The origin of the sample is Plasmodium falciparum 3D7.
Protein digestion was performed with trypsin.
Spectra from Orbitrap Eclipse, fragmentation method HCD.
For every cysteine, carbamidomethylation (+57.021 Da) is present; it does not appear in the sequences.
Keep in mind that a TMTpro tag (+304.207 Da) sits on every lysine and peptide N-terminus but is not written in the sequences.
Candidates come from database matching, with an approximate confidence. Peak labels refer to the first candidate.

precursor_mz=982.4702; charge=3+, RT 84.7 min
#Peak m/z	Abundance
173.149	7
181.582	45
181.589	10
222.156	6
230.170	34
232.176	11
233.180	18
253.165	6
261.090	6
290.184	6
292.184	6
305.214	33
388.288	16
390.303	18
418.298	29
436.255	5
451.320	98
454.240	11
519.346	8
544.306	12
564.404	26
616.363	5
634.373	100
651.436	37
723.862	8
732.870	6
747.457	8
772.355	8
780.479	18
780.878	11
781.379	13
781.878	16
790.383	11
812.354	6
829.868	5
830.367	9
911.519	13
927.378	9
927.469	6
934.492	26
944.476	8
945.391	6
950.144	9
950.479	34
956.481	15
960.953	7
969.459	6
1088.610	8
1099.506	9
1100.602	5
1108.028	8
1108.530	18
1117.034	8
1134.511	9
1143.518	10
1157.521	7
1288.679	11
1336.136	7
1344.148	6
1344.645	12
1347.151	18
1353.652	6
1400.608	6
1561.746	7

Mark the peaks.
- int ME, 261.090
- whole tag, 305.214
- a1, 390.303
- b1, 418.298
- y1, 451.320
- b2, 519.346
- b7-H3PO4++, 544.306
- y2, 564.404
- b3-H2O, 616.363
- b3, 634.373
- y3, 651.436
- b4, 747.457
- b10++, 772.355
- y4, 780.479
- b11-H3PO4++, 780.878
- b11-H3PO4++ iso1, 781.379
- b11-H3PO4++ iso2, 781.878
- b11++, 829.868
- b11++ iso1, 830.367
- y5, 911.519

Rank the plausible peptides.
- ITDIRS(ph)DNEDDSTSTMESIK | firm